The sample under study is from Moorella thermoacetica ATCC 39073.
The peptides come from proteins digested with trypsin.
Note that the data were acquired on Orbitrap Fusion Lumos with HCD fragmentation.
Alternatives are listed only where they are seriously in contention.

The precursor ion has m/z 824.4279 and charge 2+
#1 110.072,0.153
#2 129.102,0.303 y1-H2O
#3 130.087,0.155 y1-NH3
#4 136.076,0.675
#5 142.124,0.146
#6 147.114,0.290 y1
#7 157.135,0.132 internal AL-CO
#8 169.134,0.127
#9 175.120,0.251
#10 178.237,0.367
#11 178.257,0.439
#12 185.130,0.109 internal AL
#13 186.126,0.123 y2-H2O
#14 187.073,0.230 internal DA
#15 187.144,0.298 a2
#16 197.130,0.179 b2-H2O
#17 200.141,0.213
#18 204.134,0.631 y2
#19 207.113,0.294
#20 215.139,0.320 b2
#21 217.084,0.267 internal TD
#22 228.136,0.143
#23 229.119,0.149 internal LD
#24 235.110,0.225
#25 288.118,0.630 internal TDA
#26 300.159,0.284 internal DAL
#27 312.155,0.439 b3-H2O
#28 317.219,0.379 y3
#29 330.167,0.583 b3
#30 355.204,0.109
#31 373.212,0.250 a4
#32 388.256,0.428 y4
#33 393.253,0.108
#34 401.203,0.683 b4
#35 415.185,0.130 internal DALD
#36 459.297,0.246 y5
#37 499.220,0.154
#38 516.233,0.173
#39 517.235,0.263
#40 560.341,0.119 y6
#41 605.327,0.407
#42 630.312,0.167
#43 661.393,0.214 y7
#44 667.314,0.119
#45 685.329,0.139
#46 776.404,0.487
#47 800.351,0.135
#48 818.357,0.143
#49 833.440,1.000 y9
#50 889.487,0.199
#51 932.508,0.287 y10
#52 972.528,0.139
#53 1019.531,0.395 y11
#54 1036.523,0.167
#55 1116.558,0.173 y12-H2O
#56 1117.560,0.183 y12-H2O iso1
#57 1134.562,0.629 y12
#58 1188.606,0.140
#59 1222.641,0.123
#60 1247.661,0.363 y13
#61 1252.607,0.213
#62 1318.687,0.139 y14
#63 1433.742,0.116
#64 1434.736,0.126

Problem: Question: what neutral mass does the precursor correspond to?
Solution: Using (m/z − 1.00728) × 2, the mass is 1646.841 Da.

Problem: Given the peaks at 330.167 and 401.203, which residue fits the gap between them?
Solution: The match is alanine (A): gap 71.036, residue mass 71.037.

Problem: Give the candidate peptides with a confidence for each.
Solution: ITDALDSVGN(deam)TTAAIGK
Match confidence: 98%

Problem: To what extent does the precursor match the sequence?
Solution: The error is +3.0 ppm relative to the theoretical m/z of 824.4254.

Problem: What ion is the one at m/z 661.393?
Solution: m/z 661.393 corresponds to y7, i.e. the last 7 residues (TTAAIGK), charge 1+.

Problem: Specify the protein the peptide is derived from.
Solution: Putative K(+)-stimulated pyrophosphate-energized sodium pump 1 (hppA1, Q2RIS7), residues 443 to 459.